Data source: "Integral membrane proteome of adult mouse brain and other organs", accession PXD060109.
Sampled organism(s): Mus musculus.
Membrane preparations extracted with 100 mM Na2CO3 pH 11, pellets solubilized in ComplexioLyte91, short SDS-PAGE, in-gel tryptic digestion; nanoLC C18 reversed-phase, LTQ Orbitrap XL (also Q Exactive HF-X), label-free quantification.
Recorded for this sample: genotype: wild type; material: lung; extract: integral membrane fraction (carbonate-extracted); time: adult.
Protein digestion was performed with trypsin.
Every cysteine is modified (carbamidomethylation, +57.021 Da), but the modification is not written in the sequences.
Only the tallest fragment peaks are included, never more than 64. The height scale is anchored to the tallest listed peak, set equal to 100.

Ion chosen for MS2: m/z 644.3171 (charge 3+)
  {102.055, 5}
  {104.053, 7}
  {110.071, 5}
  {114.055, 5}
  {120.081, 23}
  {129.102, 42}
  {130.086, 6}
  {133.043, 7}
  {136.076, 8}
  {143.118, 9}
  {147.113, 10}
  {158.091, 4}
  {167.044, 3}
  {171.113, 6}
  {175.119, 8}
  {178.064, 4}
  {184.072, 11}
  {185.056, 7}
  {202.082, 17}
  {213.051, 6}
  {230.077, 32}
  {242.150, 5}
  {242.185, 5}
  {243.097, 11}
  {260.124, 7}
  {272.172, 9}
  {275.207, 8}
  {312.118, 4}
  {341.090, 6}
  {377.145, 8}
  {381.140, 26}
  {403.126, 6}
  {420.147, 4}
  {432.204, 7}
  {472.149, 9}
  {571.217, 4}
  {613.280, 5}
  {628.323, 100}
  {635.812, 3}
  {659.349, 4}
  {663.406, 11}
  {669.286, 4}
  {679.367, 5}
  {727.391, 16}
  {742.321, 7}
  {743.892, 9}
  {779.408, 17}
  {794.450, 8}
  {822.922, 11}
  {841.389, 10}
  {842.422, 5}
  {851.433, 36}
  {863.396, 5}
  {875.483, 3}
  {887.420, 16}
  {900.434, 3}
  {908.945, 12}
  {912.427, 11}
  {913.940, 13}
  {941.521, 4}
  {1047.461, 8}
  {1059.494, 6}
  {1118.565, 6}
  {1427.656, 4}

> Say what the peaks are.
147.113  y1+ +K
275.207  y2+ +K
663.406  y6+
794.450  y7+ +M
941.521  y8+ +F
679.367  y11++ +RPY
743.892  y12++ +E
779.408  y13++ +A
822.922  y14++ +S
851.433  y15++ +G
908.945  y16++ +D
230.077  b2+ +ND
129.102  y1-H2O+
130.086  y1-NH3+
842.422  y15-H2O++
900.434  y16-NH3++
213.051  b2-NH3+
669.286  b12-H2O++
202.082  a2+
102.055  imm. E
104.053  imm. M
120.081  imm. F
136.076  imm. Y

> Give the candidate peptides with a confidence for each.
1) NDGSAERPYFMSSTLKK: 99%
Probable co-eluting peptide: NDFAVESYESK/2 at m/z 644.79, with b3+ 377.145, y5+ 613.280, y6+ 742.321, y7+ 841.389, y8+ 912.427, y9+ 1059.494